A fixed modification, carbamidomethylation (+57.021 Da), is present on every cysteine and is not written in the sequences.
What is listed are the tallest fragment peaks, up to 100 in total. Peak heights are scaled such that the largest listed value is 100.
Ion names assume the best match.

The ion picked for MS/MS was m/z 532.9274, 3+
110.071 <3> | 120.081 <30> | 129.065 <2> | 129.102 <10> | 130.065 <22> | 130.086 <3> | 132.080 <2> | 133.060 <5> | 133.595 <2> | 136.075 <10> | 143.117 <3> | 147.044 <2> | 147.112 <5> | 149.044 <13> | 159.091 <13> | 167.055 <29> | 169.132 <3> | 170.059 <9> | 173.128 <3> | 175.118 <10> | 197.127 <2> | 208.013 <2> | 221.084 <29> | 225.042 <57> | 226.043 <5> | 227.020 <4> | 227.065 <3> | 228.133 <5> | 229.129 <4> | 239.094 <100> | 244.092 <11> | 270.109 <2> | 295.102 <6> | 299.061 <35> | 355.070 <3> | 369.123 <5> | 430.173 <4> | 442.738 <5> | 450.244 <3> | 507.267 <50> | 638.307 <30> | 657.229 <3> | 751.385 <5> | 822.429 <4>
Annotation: 507.27: y5, 638.31: y6, 120.08: imm. F, 159.09: imm. W, 244.09: b2, 175.12: y1, 751.39: y7, 430.17: b3, 229.13: y2-17, 822.43: y8, 450.24: y4, 227.07: b2-17
Match: DQWLTMALMGGFAR
Chance of being right: 99%
PTMs: none
Theoretical neutral mass: 1595.7589 Da
Precursor error: +0.9 ppm
Cleavages seen: 8 of 13
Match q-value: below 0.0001

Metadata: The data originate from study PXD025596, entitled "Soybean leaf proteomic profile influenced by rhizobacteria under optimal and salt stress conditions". organism=Glycine max. Leaf protein extracted with a plant total protein kit after methanol/acetone washes, tryptic digestion, shotgun LC-MS/MS on Orbitrap, Mascot search against soybean RefSeq. Sample details: material: leaf; setting: growth chamber, vermiculite; time: 28 days after planting. The sample was digested using trypsin. Instrument: Q Exactive HF.